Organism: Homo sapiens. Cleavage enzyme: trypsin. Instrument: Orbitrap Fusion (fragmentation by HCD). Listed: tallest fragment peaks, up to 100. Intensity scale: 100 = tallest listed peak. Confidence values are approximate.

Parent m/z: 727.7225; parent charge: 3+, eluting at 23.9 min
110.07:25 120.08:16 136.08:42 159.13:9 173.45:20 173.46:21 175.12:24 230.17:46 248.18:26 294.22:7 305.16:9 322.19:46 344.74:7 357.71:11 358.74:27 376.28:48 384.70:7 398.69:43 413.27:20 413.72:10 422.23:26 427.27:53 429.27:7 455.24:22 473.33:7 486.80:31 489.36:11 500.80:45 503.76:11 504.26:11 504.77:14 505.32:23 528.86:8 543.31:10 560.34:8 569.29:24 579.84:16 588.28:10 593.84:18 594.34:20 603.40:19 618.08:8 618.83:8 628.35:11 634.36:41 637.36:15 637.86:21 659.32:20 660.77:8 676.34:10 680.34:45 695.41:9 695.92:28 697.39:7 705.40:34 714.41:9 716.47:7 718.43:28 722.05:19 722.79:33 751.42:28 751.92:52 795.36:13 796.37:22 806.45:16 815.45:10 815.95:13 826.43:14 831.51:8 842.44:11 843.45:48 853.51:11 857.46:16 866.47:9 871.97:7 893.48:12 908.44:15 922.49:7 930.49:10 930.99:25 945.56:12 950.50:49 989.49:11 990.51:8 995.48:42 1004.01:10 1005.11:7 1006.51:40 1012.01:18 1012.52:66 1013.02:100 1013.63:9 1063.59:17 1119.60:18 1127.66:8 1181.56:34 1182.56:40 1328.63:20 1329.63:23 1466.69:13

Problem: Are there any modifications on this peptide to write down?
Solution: Yes, it bears a TMT 6/10/11-plex tag on the N-terminus and a TMT 6/10/11-plex tag on K1.

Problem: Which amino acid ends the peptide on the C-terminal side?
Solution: Arginine (R).

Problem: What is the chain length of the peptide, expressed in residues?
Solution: Peptide length = 13 residues.

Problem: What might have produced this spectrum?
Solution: [+229.1629]-K[+229.1629]EHFWSIDQTEFR (0.99)

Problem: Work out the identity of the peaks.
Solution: 110.07 -> immonium H, 120.08 -> immonium F, 175.12 -> y1+, 230.17 -> whole tag, 294.22 -> b1++, 305.16 -> y2-NH3+, 322.19 -> y2+, 358.74 -> b2++, 427.27 -> b3++, 500.80 -> b4++, 593.84 -> b5++, 594.34 -> b5++ iso1, 628.35 -> b6-H2O++, 637.36 -> b6++, 637.86 -> b6++ iso1, 680.34 -> y5+, 716.47 -> b2+, 722.05 -> prec-NH3+++, 751.42 -> b8++, 795.36 -> y6+, 815.45 -> b9++, 815.95 -> b9++ iso1, 857.46 -> b10-NH3++, 908.44 -> y7+, 930.49 -> b11++, 995.48 -> y8+, 1181.56 -> y9+, 1182.56 -> y9+ iso1, 1328.63 -> y10+, 1329.63 -> y10+ iso1

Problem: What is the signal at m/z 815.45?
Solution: m/z 815.45, ion b9++, the first 9 residues (KEHFWSIDQ), charge 2+.

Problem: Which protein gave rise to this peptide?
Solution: Myoferlin (MYOF, Q9NZM1), residues 1866 to 1878.

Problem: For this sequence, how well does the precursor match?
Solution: The expected m/z is 727.7213, making the error +1.7 ppm.